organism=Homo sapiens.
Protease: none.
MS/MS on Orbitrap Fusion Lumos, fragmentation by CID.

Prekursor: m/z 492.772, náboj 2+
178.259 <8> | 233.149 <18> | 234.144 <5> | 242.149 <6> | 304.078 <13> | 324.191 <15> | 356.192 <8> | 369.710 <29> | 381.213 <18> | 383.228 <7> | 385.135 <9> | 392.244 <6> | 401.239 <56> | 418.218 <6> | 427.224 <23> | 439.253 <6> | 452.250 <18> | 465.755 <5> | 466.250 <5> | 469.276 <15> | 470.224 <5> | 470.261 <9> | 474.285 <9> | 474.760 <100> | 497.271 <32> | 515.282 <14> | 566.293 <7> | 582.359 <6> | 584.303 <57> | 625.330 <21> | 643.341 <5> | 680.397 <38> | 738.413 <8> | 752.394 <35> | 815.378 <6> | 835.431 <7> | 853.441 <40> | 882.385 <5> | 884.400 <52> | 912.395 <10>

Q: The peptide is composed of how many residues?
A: Number of residues: 9.

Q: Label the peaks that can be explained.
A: 233.149 y2 +TI, 401.239 y4 +PA, 515.282 y5 +N, 643.341 y6 +Q, 470.261 b4, 584.303 b5 +N, 752.394 b7 +PA, 853.441 b8 +T, 383.228 y4-H2O, 497.271 y5-H2O, 625.330 y6-H2O, 738.413 y7-H2O, 324.191 b3-H2O, 452.250 b4-H2O, 566.293 b5-H2O, 835.431 b8-H2O, 242.149 internal-IQ, 356.192 internal-IQN

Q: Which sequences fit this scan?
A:
1) EVIQNPATI 99%

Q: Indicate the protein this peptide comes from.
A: E3 ubiquitin-protein ligase ARIH1 (ARIH1, Q9Y4X5), residues 122 to 130.

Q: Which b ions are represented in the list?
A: b4, b5, b7 and b8.

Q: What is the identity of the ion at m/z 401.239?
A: m/z 401.239 = y4; the last 4 residues (PATI), charge 1+.